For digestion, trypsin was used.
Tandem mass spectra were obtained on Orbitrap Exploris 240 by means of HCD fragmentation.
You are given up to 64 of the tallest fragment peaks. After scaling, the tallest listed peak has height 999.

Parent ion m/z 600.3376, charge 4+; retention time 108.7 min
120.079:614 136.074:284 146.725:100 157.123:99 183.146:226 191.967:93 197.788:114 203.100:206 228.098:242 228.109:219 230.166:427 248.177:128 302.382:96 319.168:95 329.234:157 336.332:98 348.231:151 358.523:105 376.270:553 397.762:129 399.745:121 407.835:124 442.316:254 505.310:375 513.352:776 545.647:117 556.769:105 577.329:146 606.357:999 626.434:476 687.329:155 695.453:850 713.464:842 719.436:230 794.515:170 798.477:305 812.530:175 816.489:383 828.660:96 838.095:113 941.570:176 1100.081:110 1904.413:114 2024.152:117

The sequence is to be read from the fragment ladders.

The precursor at m/z 600.3376 with charge 4+ has a neutral mass of 2397.321 Da.

We read the y series from the C-terminus, starting from water plus a proton (19.018):
y1 376.270: +357.252 = K(+229.16)
y2 505.310: +129.040 = E
y3 606.357: +101.047 = T
y4 719.436: +113.079 = L/I
y5 816.489: +97.053 = P
Between the last y ion and the whole peptide (MH+): 1581.84 = an unresolved gap

b ladder, starting at 1.007 for a proton, read from the N-terminus:
b1 329.234: +328.227 = V with the terminal +229.16
b2 442.316: +113.082 = L/I
b3 513.352: +71.036 = A
b4 626.434: +113.082 = L/I
b5 713.464: +87.030 = S
b6 812.530: +99.066 = V
b7 941.570: +129.040 = E

The complement of y 816.489 lies 641.28 from b 941.570: an unresolved gap

These steps get as far as [TMT6plex]-VLALSVE[641.28 Da]PLTEK[TMT6plex], leaving the gaps open. Each L may be isoleucine.

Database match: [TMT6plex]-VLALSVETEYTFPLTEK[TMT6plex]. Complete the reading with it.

TEYTF accounts for the 641.28 gap (calc. 641.270).
Peptide mass: 2397.345 Da (calculated).

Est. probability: 0.99
Matched peaks: 376.27 = y1, 505.31 = y2, 606.36 = y3, 719.44 = y4, 816.49 = y5, 329.23 = b1, 442.32 = b2, 513.35 = b3, 626.43 = b4, 713.46 = b5, 812.53 = b6, 941.57 = b7, 798.48 = y5-H2O, 399.75 = y5-H2O^2, 695.45 = b5-H2O, 794.52 = b6-H2O, 120.08 = imm. F, 136.07 = imm. Y, 230.17 = cleaved tag